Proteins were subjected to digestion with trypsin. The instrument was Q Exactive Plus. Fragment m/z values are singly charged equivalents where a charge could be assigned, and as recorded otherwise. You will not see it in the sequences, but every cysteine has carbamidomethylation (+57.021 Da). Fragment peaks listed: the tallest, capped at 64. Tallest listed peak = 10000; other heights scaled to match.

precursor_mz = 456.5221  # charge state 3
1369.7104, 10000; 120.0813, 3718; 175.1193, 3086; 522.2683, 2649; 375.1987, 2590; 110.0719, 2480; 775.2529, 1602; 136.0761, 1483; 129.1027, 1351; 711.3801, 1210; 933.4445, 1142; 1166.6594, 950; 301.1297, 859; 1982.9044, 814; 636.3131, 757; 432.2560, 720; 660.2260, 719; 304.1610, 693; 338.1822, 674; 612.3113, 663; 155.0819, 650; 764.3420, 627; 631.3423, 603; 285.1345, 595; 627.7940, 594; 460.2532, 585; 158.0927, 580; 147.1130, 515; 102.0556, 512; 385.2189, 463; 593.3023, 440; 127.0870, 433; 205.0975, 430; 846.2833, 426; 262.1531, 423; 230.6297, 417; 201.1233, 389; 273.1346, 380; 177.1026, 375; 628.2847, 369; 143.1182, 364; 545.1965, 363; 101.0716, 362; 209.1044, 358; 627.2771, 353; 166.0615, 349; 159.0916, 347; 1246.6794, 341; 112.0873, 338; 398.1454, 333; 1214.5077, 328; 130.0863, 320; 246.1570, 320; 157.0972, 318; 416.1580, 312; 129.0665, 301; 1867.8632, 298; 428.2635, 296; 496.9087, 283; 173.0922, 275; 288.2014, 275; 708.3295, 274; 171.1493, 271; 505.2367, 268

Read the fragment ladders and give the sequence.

Charge 3+ and m/z 456.5221 put the neutral mass of the precursor at 1366.544 Da.

The y series goes from the C-terminus, and its starting value is water plus a proton (19.018):
y1 175.1193: +156.1015 = R
y2 304.1610: +129.0417 = E
y3 375.1987: +71.0377 = A
y4 522.2683: +147.0696 = F
y5 593.3023: +71.0340 = A
y6 708.3295: +115.0272 = D
From the last y ion up to MH+: 659.22 = an unread stretch

We read the b series from the N-terminus, starting from a proton (1.007):
b2 301.1297: +300.1224 = a gap that could be H + Y, or N + W
b3 416.1580: +115.0283 = D
b4 545.1965: +129.0385 = E
b5 660.2260: +115.0295 = D
b6 775.2529: +115.0269 = D
b7 846.2833: +71.0304 = A

Sequence with mass gaps: [300.1224]DEDDAFAER.

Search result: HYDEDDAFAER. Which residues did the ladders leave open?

300.1224: HY, 300.122 by calculation
Its calculated mass is 1366.543 Da, and the precursor gives 1366.544.

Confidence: 0.99
Fragment matches: 102.0556 (immonium E) | 110.0719 (immonium H) | 112.0873 (immonium R-NH3) | 120.0813 (immonium F) | 136.0761 (immonium Y) | 158.0927 (y1-NH3) | 175.1193 (y1) | 273.1346 (a2) | 301.1297 (b2) | 304.1610 (y2) | 375.1987 (y3) | 398.1454 (b3-H2O) | 416.1580 (b3) | 505.2367 (y4-NH3) | 522.2683 (y4) | 545.1965 (b4) | 593.3023 (y5) | 660.2260 (b5) | 708.3295 (y6) | 775.2529 (b6) | 846.2833 (b7)